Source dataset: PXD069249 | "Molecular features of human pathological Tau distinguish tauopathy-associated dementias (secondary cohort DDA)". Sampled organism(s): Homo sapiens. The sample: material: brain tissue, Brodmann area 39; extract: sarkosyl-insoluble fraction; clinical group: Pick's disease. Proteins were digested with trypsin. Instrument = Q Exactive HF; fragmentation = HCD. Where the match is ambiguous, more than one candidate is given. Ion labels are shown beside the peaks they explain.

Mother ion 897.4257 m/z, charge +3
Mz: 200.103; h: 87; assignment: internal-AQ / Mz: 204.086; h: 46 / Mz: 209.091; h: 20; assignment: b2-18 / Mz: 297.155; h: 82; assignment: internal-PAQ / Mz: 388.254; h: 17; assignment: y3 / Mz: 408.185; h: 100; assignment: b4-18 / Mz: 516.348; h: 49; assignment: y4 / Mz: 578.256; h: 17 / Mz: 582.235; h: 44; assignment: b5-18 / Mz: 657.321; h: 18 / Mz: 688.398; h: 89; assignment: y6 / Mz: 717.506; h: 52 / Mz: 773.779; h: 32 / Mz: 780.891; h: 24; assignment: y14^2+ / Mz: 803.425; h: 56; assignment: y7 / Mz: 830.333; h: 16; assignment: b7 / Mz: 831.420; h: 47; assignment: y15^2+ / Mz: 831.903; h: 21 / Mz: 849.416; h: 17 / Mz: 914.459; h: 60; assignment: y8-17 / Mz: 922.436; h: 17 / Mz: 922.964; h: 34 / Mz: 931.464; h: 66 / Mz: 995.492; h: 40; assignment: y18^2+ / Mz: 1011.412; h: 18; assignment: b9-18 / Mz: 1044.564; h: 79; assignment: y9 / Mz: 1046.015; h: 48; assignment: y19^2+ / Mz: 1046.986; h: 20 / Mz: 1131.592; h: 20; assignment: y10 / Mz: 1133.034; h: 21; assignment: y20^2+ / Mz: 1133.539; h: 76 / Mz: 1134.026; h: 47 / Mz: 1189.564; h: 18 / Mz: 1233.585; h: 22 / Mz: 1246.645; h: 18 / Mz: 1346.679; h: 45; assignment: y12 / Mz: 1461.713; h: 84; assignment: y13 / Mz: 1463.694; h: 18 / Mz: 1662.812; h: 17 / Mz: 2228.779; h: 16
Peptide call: EPAQC[+71.0371]TEQATVDTNSLQN[+0.9840]GDKLQK
Conf.: very high
Molecular formula: C109H180N32O45S
Monoisotopic mass: 2689.2501 Da
Precursor mass error: +1.9 ppm
Observed mass: 2689.255 Da